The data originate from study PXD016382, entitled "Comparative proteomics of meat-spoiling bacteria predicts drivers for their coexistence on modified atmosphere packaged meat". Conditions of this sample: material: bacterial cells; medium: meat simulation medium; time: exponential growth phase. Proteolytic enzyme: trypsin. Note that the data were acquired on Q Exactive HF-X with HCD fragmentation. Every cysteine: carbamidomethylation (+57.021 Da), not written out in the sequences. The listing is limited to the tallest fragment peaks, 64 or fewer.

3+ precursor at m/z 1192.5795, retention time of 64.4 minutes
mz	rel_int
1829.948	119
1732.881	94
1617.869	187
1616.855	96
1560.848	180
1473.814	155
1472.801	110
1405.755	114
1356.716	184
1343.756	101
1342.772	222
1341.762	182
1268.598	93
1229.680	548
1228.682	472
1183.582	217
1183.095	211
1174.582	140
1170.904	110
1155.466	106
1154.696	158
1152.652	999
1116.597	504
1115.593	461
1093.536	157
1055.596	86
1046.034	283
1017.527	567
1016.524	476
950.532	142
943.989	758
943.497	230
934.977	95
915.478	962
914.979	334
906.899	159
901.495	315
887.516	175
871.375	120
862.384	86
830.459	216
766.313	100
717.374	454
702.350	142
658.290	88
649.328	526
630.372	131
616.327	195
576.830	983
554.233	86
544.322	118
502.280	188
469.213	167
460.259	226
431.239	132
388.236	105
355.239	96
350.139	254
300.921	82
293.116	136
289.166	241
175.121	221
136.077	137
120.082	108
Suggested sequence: GSGDETYSELRYEGFGPNGSMIIVDALTNNVNR (90%)
Formula: C152H235N43O55S | Monoisotopic mass: 3574.6634 Da | Share of listed intensity explained: 40% | Backbone bonds with an ion: 14 of 32 | Source protein: Probable transcriptional regulatory protein CKN69_03270 (CKN69_03270, A0A2R7ZQM6) | Residues: 73-105 | Species: Carnobacterium divergens
Annotated peaks: 175.12 y1; 289.17 y2; 388.24 y3; 502.28 y4; 616.33 y5; 717.37 y6; 830.46 y7; 901.50 y8; 1016.52 y9; 1115.59 y10; 1228.68 y11; 1341.76 y12; 1472.80 y13; 1616.86 y15; 350.14 int. YEG; 120.08 F immonium; 136.08 Y immonium; 1017.53 y9 isotope; 1116.60 y10 isotope; 1229.68 y11 isotope; 1342.77 y12 isotope; 1473.81 y13 isotope; 1617.87 y15 isotope